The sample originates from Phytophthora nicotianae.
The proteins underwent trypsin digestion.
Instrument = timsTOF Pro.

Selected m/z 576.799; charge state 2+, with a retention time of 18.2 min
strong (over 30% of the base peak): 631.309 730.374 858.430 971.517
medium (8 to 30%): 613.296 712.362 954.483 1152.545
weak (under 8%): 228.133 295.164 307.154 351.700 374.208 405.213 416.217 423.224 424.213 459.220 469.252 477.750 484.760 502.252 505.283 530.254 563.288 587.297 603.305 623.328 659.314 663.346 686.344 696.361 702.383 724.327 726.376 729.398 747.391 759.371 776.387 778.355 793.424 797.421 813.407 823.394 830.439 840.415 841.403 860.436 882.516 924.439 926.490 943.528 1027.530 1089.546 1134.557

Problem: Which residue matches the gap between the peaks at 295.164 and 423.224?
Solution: The gap comes to 128.060. The residue that fits is glutamine (Q), residue mass 128.059.

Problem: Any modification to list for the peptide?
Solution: No, none to report.

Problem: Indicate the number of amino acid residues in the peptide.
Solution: 11 residues in total.

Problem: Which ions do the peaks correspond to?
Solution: 295.164 (y2); 423.224 (y3); 459.220 (b5); 530.254 (b6); 631.309 (b7); 730.374 (b8); 858.430 (b9); 971.517 (b10); 405.213 (y3-H2O); 613.296 (b7-H2O); 307.154 (b7-H2O²⁺); 712.362 (b8-H2O); 840.415 (b9-H2O); 841.403 (b9-NH3); 954.483 (b10-NH3); 477.750 (b10-NH3²⁺); 702.383 (a8); 830.439 (a9); 228.133 (VQ internal)

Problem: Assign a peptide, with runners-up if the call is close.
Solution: KADGSATVQLY [confident]

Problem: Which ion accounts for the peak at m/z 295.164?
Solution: The peak at m/z 295.164 belongs to y2, i.e. the last 2 residues (LY), charge 1+.

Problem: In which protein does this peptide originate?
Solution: Uncharacterized protein (L915_08515, W2GXD3), residues 1191 to 1201; number of other genes with the same peptide: 1.

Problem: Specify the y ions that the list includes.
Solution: y2 and y3.

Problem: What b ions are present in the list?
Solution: b5, b6, b7, b8, b9 and b10.